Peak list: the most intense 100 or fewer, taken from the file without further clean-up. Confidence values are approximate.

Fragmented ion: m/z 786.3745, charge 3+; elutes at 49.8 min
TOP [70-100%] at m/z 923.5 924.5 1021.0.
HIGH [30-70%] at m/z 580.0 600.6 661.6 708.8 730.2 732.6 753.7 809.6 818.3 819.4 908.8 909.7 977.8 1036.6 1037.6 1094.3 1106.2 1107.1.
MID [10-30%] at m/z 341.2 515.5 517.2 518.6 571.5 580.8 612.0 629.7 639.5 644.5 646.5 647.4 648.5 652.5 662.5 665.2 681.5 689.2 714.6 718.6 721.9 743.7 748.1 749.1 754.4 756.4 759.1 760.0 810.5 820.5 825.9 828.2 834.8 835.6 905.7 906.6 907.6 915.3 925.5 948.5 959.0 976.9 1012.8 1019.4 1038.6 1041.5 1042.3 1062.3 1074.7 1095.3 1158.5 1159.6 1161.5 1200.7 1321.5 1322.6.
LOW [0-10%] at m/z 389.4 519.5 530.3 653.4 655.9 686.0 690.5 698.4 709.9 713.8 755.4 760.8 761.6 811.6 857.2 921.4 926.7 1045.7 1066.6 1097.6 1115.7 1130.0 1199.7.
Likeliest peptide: VAM[+15.9949]SHFEPNEYINYEKLEK
Confidence: 99%
Elemental formula: C106H157N25O34S
Calculated monoisotopic mass: 2356.1045 Da
Protein match: Aconitate hydratase, mitochondrial (ACO2, Q8AYI3)
Location: 34-52
Observed mass: 2356.102 Da
Residues whose order the peaks leave open: M3-H5
Assignments:
389.4	y3+
515.5	b9++
517.2	y4+
580.0	b10++
600.6	y9++
646.5	y5+
661.6	b11++
665.2	y10++
689.2	b6+
721.9	y11++
753.7	y18+++
809.6	y6+
810.5	y6+ isotope
818.3	b7+
819.4	b7+ isotope
908.8	y14++
923.5	y7+
1036.6	y8+
1041.5	b17++
1094.3	y17++
1106.2	b18++
1158.5	b10+
1199.7	y9+
1321.5	b11+
1322.6	b11+ isotope

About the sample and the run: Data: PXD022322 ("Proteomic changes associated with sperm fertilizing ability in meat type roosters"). Species: Gallus gallus. Sperm protein content of fertile (fertility above 70%) and subfertile (below 40%) meat-type roosters was compared by label-free GeLC-MS/MS. The aim was to find proteins linked to sperm fertilizing ability. Experimental condition: material: spermatozoa. Digestion was done with trypsin. The spectra were recorded on LTQ Orbitrap Velos. MS2 resolution: low (0.5 m/z tolerance).